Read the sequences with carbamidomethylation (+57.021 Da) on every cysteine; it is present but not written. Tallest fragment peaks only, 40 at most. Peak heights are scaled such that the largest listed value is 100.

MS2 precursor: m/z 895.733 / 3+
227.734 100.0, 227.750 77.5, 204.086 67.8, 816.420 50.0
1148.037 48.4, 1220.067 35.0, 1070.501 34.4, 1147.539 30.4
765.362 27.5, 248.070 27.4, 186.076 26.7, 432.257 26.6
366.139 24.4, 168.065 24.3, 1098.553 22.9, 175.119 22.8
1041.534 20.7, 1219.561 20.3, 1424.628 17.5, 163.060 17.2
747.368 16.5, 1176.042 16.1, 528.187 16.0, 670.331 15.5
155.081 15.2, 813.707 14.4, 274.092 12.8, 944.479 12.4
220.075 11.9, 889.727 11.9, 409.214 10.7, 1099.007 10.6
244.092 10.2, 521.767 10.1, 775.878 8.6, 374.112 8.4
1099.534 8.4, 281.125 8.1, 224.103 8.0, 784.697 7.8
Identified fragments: y1 at 175.12, y3 at 432.26, y7 at 816.42, y9 at 944.48, y10 at 1041.53, y11 at 1098.55, y14 2+ at 670.33, y16 2+ at 747.37, y17 2+ at 775.88, y24 2+ at 1070.50, y25 2+ at 1099.01, y26 2+ at 1147.54, y27 2+ at 1176.04, y28 2+ at 1219.56, b2 at 248.07, b4-H2O at 374.11, b6-H2O at 528.19, a2 at 220.08, prec-H2O 3+ at 889.73, int. GP at 155.08, y26 2+ isotope at 1148.04, y28 2+ isotope at 1220.07
Best candidate: SCSGPGPGSSSSSGPGPGSGPGAPTADKER - highly likely, 90%
Molecular formula: C106H169N35O45S | Calculated mass: 2684.1732 Da

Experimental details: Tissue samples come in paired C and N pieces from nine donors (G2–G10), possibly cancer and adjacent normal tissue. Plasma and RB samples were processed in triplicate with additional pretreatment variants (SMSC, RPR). Proteins were digested with trypsin. Method used for fragmentation: HCD.